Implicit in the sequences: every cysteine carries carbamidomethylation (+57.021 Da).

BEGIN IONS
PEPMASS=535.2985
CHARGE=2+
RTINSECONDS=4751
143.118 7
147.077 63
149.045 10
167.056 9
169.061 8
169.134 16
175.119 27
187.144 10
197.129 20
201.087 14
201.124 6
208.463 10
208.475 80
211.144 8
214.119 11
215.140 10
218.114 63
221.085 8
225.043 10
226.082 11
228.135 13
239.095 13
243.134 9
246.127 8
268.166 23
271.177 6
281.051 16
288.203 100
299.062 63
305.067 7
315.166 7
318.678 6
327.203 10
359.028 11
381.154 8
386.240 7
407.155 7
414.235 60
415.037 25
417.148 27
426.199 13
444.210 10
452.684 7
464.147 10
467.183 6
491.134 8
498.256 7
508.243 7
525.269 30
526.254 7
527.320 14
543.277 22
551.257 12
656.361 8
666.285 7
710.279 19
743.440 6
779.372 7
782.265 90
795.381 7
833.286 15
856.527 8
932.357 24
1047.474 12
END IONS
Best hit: ESLNVIPVAQ
Chance of being right: 99%
Formula: C47H80N12O16
Precursor mass error: +0.9 ppm
Bond coverage: 5 of 9
Species: Mus musculus
Neutral mass: 1068.582 Da
Cleavage: one end was not made by the enzyme
Order not fixed by the main ion series: E1-N4, P7-V8
Assignments: 147.077 [y1] | 201.087 [y2-NH3] | 218.114 [y2] | 268.166 [PVA internal] | 315.166 [SLN internal] | 327.203 [LNV internal] | 414.235 [y4] | 426.199 [b4-H2O] | 444.210 [b4] | 525.269 [b5-H2O] | 526.254 [b5-NH3] | 527.320 [y5] | 543.277 [b5] | 656.361 [b6]

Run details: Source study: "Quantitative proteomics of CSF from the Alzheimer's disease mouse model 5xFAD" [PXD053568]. The sample was prepared from Mus musculus. Recorded for this sample: material: cerebrospinal fluid. The protein sample was treated with trypsin for digestion. Fragmentation: HCD; instrument: Q Exactive HF.